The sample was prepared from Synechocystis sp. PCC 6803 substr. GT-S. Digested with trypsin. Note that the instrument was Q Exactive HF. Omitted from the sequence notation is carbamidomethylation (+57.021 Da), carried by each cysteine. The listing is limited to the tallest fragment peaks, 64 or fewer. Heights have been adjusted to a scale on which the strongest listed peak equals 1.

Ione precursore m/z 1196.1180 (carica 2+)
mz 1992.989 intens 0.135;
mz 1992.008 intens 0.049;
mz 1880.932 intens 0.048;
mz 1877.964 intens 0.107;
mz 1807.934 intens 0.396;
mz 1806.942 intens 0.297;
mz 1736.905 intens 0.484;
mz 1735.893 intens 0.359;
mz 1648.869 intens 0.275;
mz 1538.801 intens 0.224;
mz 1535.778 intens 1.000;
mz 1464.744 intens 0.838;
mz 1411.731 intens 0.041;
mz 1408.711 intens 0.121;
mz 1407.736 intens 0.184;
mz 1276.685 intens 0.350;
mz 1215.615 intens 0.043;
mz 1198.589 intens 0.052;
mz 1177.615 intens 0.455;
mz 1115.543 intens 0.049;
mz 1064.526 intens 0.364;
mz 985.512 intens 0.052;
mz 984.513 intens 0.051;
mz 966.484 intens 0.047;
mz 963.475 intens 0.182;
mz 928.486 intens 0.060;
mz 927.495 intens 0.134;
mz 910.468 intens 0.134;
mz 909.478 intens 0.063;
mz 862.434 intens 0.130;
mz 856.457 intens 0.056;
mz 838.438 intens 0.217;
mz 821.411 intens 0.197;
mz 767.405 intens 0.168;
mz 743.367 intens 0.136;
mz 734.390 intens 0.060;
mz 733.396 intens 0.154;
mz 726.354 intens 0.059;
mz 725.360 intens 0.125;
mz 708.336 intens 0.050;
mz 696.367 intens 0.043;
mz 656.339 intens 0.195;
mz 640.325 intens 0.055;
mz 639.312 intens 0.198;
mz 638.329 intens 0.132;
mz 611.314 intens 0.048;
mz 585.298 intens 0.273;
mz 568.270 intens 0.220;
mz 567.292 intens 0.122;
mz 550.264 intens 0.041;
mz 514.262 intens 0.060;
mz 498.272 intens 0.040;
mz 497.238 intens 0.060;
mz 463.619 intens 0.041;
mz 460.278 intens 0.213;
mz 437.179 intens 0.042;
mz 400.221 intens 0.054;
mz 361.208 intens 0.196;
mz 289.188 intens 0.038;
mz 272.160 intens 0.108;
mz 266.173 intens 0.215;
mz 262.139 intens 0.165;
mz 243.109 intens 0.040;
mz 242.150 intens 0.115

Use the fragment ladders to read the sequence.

The uncharged mass of the precursor at m/z 1196.1180 (2+) is 2390.221 Da.

y ladder, read from the C-terminal end, beginning with water plus a proton (19.018):
y2 262.139: +243.121 = a gap, perhaps D + K, or R + S
y3 361.208: +99.069 = V
y4 460.278: +99.070 = V
y6 733.396: +273.118 = a gap, perhaps C(+57.02) + L/I, or S + W
y7 862.434: +129.038 = E
y8 963.475: +101.041 = T
y9 1064.526: +101.051 = T
y10 1177.615: +113.089 = L/I
y11 1276.685: +99.070 = V
y12 1407.736: +131.051 = M
y13 1464.744: +57.008 = G
y14 1535.778: +71.034 = A
y15 1648.869: +113.091 = L/I
y16 1735.893: +87.024 = S
y17 1806.942: +71.049 = A
y18 1877.964: +71.022 = A
y19 1992.008: +114.044 = N
Interval from the last y ion to the full peptide (MH+): 399.22 = a stretch that the mass alone does not identify

From a start of one proton (1.007), the b ions read from the N-terminal end:
b 272.160: +271.153 = a stretch that the mass alone does not identify
b 400.221: +128.061 = Q
b 514.262: +114.041 = N
b 585.298: +71.036 = A
b 656.339: +71.041 = A
b 743.367: +87.028 = S
b 856.457: +113.090 = L/I
b 927.495: +71.038 = A
b 984.513: +57.018 = G
b 1115.543: +131.030 = M

From these steps alone: {271.153}QNAASLAGMVLTTE{273.118}VV{243.121}. L is written for L/I.

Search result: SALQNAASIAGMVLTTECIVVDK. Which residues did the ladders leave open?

Gap 271.153 -> SAL (271.153)
Gap 273.118 -> C[+57.0215]I (273.115)
Gap 243.121 -> DK (243.122)
The whole peptide comes to 2390.219 Da, against 2390.221 measured.

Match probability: 0.99
Identified fragments: 262.139: y2, 361.208: y3, 460.278: y4, 733.396: y6, 862.434: y7, 963.475: y8, 1064.526: y9, 1177.615: y10, 1276.685: y11, 1407.736: y12, 1464.744: y13, 1535.778: y14, 1648.869: y15, 1735.893: y16, 1806.942: y17, 1877.964: y18, 1992.008: y19, 272.160: b3, 400.221: b4, 514.262: b5, 585.298: b6, 656.339: b7, 743.367: b8, 856.457: b9, 927.495: b10, 984.513: b11, 1115.543: b12, 497.238: b5-NH3, 567.292: b6-H2O, 568.270: b6-NH3, 638.329: b7-H2O, 639.312: b7-NH3, 725.360: b8-H2O, 726.354: b8-NH3, 838.438: b9-H2O, 909.478: b10-H2O, 910.468: b10-NH3, 1411.731: b15-NH3, 242.150: int. LQ, 243.109: int. QN, 985.512: b11 M+1, 1736.905: y16 M+1, 1807.934: y17 M+1